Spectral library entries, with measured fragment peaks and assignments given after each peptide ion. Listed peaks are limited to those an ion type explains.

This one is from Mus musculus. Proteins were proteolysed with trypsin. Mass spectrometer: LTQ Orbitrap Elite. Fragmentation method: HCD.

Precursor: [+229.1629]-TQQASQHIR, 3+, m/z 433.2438
	(101.0711,53) immonium Q
	(110.0715,60) immonium H
	(112.0872,10) immonium R-NH3
	(158.0929,14) y1-NH3+
	(175.1194,87) y1+
	(213.1353,16) y3++
	(223.1559,19) int. HI-CO
	(230.1709,50) tag ion
	(251.1510,14) int. HI
	(268.6512,9) y4-NH3++
	(271.1769,10) y2-NH3+
	(288.2038,39) y2+
	(303.2238,17) a1+
	(331.2187,69) b1+
	(335.1473,7) int. SQH-H2O
	(353.1573,21) int. SQH
	(408.2369,22) y3-NH3+
	(425.2632,47) y3+
	(431.2827,22) a2+
	(441.2668,12) b2-H2O+
	(459.2778,100) b2+
	(536.2955,24) y4-NH3+
	(553.3233,21) y4+
	(559.3415,16) a3+
	(570.3109,6) b3-NH3+
	(587.3373,36) b3+
	(623.3281,13) y5-NH3+
	(630.3802,6) a4+
	(640.3542,45) y5+
	(658.3748,7) b4+
Confidence in the match: 99%

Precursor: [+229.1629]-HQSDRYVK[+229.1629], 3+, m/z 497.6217
	(101.0710,9) immonium Q
	(110.0713,18) immonium H
	(112.0870,8) immonium R-NH3
	(136.0759,33) immonium Y
	(184.1192,9) b1++
	(230.1706,100) tag ion
	(248.1478,5) b2++
	(291.6647,4) b3++
	(339.2349,13) a1+
	(349.1771,7) b4++
	(367.2295,36) b1+
	(376.2762,62) y1+
	(397.7584,21) y4++
	(418.7146,16) b5-NH3++
	(427.2290,11) b5++
	(475.3449,39) y2+
	(495.2897,14) b2+
	(562.8156,8) y7++
	(582.3198,6) b3+
	(638.4082,28) y3+
	(697.3468,19) b4+
	(777.4870,5) y4-NH3+
	(836.4202,10) b5-NH3+
	(979.5417,7) y6-NH3+
Confidence in the match: 99%